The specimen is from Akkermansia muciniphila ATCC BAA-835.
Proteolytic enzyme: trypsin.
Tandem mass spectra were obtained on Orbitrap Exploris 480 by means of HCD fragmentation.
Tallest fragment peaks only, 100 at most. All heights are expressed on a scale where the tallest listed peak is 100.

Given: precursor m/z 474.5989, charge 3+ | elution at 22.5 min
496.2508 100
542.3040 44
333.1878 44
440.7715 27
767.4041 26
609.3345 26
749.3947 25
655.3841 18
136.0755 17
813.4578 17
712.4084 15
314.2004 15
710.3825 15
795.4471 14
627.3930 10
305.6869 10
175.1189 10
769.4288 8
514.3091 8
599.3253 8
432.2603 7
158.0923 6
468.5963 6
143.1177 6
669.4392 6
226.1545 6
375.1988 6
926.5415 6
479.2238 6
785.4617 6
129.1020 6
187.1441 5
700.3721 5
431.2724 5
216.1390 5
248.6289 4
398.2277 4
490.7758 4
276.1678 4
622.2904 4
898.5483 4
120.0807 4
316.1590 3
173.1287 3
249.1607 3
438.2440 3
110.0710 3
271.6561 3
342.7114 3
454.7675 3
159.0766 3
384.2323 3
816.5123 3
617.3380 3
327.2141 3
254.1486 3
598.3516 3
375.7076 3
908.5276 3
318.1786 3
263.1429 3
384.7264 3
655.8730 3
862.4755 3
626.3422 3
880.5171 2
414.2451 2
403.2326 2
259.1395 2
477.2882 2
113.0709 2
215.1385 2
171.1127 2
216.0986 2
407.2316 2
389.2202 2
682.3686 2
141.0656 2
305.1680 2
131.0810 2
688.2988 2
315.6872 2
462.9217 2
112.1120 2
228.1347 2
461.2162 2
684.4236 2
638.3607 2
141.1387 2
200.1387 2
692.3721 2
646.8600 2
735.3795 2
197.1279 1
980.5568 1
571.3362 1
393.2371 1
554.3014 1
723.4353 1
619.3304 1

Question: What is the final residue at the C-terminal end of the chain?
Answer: R, that is, arginine.

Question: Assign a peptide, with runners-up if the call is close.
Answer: GLRSQIGTLYGTR (firm)

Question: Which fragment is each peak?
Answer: {"int(GT-CO)": 131.0810, "imm Y": 136.0755, "int(GT-H2O)": 141.0656, "a2": 143.1177, "y1-NH3": 158.0923, "int(GT)": 159.0766, "b2": 171.1127, "y1": 175.1189, "int(TL-CO)": 187.1441, "int(TL-H2O)": 197.1279, "int(TL)": 215.1385, "int(SQ)": 216.0986, "y4^2": 248.6289, "y2-NH3": 259.1395, "b5-NH3^2": 263.1429, "b5^2": 271.6561, "y2": 276.1678, "y5^2": 305.1680, "y3-NH3": 316.1590, "b3": 327.2141, "y3": 333.1878, "y7-H2O^2": 375.1988, "b8-H2O^2": 398.2277, "b8^2": 407.2316, "b4": 414.2451, "b9-H2O^2": 454.7675, "precursor-H2O^3": 468.5963, "y4-NH3": 479.2238, "y4": 496.2508, "a5": 514.3091, "b5": 542.3040, "y5": 609.3345, "y11-H2O^2": 617.3380, "y11^2": 626.3422, "a6": 627.3930, "b6-NH3": 638.3607, "b6": 655.3841, "y6-H2O": 692.3721, "y6": 710.3825, "b7": 712.4084, "y7-H2O": 749.3947, "y7": 767.4041, "a8": 785.4617, "b8-H2O": 795.4471, "b8": 813.4578, "y8-H2O": 862.4755, "a9": 898.5483, "b9-H2O": 908.5276, "b9": 926.5415}